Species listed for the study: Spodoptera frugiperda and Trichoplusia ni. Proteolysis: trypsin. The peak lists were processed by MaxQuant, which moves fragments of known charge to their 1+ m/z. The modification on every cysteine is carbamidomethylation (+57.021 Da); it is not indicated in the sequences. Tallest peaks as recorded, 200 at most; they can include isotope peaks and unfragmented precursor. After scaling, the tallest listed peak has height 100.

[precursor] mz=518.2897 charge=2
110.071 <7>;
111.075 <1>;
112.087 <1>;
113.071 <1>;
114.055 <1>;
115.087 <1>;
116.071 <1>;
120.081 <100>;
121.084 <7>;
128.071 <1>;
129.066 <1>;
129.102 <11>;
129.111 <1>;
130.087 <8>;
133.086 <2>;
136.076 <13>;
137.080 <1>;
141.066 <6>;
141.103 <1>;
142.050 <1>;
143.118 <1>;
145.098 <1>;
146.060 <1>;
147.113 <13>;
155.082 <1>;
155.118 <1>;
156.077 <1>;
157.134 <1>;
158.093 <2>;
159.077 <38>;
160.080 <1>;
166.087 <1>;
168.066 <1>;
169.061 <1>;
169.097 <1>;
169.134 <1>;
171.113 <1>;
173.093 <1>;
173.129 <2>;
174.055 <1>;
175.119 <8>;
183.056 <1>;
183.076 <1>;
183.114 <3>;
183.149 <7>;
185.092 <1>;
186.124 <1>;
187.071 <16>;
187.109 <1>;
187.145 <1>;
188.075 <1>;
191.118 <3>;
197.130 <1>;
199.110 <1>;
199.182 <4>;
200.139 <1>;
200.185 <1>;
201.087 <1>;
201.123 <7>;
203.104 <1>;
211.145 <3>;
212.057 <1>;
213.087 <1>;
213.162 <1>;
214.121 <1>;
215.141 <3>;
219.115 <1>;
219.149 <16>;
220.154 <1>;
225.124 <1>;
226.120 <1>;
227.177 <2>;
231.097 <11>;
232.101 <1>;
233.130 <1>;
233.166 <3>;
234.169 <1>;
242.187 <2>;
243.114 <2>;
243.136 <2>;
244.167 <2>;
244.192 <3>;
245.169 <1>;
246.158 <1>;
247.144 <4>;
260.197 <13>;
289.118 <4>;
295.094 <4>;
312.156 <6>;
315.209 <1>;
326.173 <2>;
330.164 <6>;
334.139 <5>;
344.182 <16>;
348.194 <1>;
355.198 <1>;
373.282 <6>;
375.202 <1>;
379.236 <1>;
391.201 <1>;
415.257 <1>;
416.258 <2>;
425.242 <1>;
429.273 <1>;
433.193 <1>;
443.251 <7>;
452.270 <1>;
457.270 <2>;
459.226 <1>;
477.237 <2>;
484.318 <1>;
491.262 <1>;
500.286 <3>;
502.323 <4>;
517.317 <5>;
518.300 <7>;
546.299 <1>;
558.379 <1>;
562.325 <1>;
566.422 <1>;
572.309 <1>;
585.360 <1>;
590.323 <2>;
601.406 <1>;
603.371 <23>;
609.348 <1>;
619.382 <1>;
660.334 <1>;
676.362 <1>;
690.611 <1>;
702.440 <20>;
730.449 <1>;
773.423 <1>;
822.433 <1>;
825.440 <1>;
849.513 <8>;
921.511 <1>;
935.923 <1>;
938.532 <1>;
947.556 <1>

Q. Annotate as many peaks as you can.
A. F immonium at 120.08 | F immonium 13C at 121.08 | y1-H2O at 129.10 | y1-NH3 at 130.09 | y1 at 147.11 | a2 at 159.08 | a2 13C at 160.08 | b2-H2O at 169.06 | internal VT-CO at 173.13 | internal VT-H2O at 183.11 | b2 at 187.07 | b2 13C at 188.08 | internal LI-CO at 199.18 | internal LI-CO 13C at 200.19 | internal VT at 201.12 | internal TE-CO at 203.10 | internal TE-H2O at 213.09 | internal EL-CO at 215.14 | internal FV-CO at 219.15 | internal FV-CO 13C at 220.15 | internal EL-H2O at 225.12 | internal LI at 227.18 | internal TE at 231.10 | internal TE 13C at 232.10 | y2-H2O at 242.19 | internal EL at 243.14 | internal FV at 247.14 | y2 at 260.20 | internal VTE-H2O at 312.16 | internal TEL-H2O at 326.17 | internal VTE at 330.16 | b3 at 334.14 | internal TEL at 344.18 | internal FVT at 348.19 | y3 at 373.28 | internal VTEL at 443.25 | internal FVTE at 477.24 | y4-H2O at 484.32 | y4 at 502.32 | y5-H2O at 585.36 | y5 at 603.37 | y6 at 702.44 | y7 at 849.51

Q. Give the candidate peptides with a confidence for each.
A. ADFVTELIK - 99%

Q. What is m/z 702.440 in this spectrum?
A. m/z 702.440 is labelled y6, which refers to the last 6 residues (VTELIK), charge 1+.